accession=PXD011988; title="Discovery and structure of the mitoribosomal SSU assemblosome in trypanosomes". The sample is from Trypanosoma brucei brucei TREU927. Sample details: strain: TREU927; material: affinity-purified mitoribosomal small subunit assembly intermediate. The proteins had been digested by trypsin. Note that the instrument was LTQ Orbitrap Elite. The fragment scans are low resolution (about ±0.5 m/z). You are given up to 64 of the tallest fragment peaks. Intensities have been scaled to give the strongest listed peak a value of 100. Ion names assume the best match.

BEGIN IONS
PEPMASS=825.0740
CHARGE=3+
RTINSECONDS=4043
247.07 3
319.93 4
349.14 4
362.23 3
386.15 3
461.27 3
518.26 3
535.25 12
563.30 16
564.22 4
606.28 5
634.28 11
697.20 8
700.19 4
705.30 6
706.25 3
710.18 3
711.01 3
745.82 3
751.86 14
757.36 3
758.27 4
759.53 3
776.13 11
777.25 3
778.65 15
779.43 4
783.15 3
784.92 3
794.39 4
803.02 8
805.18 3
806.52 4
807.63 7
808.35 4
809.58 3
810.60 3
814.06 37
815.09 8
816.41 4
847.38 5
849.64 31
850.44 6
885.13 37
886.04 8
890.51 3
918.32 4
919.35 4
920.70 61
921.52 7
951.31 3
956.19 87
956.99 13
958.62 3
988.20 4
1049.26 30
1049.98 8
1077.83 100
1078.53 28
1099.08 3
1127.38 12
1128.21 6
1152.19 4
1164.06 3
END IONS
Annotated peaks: y12(2+) (697.20), y13(2+) +Y (778.65), y14(2+) +A (814.06), y15(2+) +A (849.64), y16(2+) +A (885.13), y17(2+) +A (920.70), y18(2+) +A (956.19), y19(2+) +W (1049.26), y20(2+) +G (1077.83), y21(2+) +V (1127.38), y21(3+) (751.86), b5 (563.30), b6 +A (634.28), b7 +A (705.30), b8 +A (776.13), b9 +A (847.38), b10 +A (918.32), b22(2+) (1164.06), a5 (535.25), b5 M+1 (564.22), b7 M+1 (706.25), b8 M+1 (777.25)
Likeliest peptide: GYVGWAAAAAYQDDFEKAEAIVK, probability 99%
Chemical formula: C114H165N27O35
Error: +1.6 ppm
Matched intensity: 71%
From protein: Uncharacterized protein (Tb07.28B13.610, Q57WG1)
Protein positions: 319-341
Taxon: Trypanosoma brucei
Stretches of unproven order: G1-Y2, Q12-V22